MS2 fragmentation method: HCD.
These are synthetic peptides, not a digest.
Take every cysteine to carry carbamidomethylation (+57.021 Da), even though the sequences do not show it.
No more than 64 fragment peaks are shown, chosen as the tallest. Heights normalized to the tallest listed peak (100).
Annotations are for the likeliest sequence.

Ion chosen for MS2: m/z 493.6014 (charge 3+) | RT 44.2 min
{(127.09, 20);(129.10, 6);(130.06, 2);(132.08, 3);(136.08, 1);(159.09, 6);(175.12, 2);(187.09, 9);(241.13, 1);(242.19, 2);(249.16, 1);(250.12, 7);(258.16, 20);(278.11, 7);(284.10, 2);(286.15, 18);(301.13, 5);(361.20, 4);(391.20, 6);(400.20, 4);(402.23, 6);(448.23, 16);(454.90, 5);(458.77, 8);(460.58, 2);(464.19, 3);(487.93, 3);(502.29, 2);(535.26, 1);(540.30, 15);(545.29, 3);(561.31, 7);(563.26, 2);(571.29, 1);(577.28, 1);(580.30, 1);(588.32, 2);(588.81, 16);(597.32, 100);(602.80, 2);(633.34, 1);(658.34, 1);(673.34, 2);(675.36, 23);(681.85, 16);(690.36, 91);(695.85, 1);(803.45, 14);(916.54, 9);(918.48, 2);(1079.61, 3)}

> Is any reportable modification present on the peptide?
No, none to report.

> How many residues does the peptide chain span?
Its length is 11 residues.

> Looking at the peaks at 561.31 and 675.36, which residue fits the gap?
The spacing comes out at 114.05. That corresponds to asparagine (N), residue mass 114.04.

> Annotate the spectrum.
175.12: y1 +R | 361.20: y2 +W | 448.23: y3 +S | 561.31: y4 +L | 675.36: y5 +N | 803.45: y6 +K | 402.23: y6++ | 916.54: y7 +L | 458.77: y7++ | 1079.61: y8 +Y | 540.30: y8++ | 597.32: y9++ +N | 690.36: y10++ +W | 460.58: y10+++ | 286.15: b2 +VW | 400.20: b3 +N | 563.26: b4 +Y | 918.48: b7 +LKN | 588.32: y9-H2O++ | 588.81: y9-NH3++ | 681.85: y10-NH3++ | 658.34: b5-H2O | 258.16: a2 | 535.26: a4 | 487.93: precursor-NH3+++ | 242.19: internal LK | 250.12: internal NY-CO | 278.11: internal NY | 301.13: internal WN | 391.20: internal NYL | 464.19: internal WNY | 577.28: internal WNYL | 136.08: immonium Y | 159.09: immonium W

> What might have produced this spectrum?
VWNYLKNLSWR (prob. 0.99)